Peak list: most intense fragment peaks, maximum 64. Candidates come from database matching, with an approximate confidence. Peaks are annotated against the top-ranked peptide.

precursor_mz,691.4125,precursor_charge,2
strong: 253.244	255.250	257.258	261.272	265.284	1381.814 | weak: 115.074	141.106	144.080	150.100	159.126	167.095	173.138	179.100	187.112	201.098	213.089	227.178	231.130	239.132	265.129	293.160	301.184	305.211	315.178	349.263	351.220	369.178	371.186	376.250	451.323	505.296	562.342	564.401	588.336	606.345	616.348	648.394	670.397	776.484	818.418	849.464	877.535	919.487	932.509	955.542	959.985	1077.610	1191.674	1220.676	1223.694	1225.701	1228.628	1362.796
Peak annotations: y1 at 451.323 | y2 at 564.401 | y4 at 776.484 | y5 at 877.535 | b1 at 376.250 | b2 at 505.296 | b3 at 606.345 | b5 at 818.418 | b3-H2O at 588.336 | prec at 1381.814
Interpretation: (tmtpro)-AETPDIK(tmtpro) 45%
Observed mass: 1380.810 Da

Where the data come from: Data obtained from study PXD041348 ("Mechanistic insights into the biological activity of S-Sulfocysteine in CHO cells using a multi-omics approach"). Organism of origin: Cricetulus griseus. Sample details: run type: fraction series; strain: CHO-K1 GS; material: cells; extract: tryptic peptides, high pH reversed-phase fraction; fraction: fraction 1. Digestion was done with trypsin. The mass spectrometer was timsTOF Pro.